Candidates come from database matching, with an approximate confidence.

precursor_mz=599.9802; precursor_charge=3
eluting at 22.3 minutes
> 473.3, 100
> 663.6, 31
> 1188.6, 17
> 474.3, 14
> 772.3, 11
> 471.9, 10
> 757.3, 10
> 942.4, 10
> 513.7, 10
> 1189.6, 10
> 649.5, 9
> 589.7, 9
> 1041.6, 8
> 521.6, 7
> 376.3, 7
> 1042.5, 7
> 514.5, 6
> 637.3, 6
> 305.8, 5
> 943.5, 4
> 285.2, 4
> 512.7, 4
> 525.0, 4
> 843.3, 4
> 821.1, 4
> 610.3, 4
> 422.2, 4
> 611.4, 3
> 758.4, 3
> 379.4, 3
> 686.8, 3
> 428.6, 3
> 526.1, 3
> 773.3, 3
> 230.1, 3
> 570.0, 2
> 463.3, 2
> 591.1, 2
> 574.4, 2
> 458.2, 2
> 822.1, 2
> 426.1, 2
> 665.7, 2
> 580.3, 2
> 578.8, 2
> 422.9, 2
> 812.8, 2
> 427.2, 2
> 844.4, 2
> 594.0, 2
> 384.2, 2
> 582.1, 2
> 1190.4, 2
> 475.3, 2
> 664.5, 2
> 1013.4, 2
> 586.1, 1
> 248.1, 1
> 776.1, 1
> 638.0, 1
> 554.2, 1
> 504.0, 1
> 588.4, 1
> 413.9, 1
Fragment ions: y1 +K[TMT6plex] at 376.3 | y2 +P at 473.3 | y3 +H at 610.3 | y3^2 at 305.8 | y4^2 +F at 379.4 | y7^2 +AVV at 513.7 | b6 at 772.3 | b7 +A at 843.3 | b7^2 at 422.2 | b8 +V at 942.4 | b8^2 at 471.9 | b9 +V at 1041.6 | b10 +F at 1188.6 | b11^2 +H at 663.6 | y4 or y11^2 at 757.3 | y2 M+1 at 474.3 | b6 M+1 at 773.3 | b7 M+1 at 844.4 | b8 M+1 at 943.5 | b9 M+1 at 1042.5 | b10 M+1 at 1189.6
Candidates, best first:
- RENPC[Carbamidomethyl]DAVVFHPK[TMT6plex] [99%]
Precursor error: -0.4 ppm; Bonds covered: 7 of 12; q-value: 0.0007; Observed mass: 1796.919 Da; Order taken from the database: R1-D6

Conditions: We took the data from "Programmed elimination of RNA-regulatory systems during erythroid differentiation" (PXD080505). Organisms in this study: Homo sapiens and Mus musculus. Digestion enzyme: trypsin. The method of fragmentation was CID. Expect fragment mass errors of up to 0.5 m/z.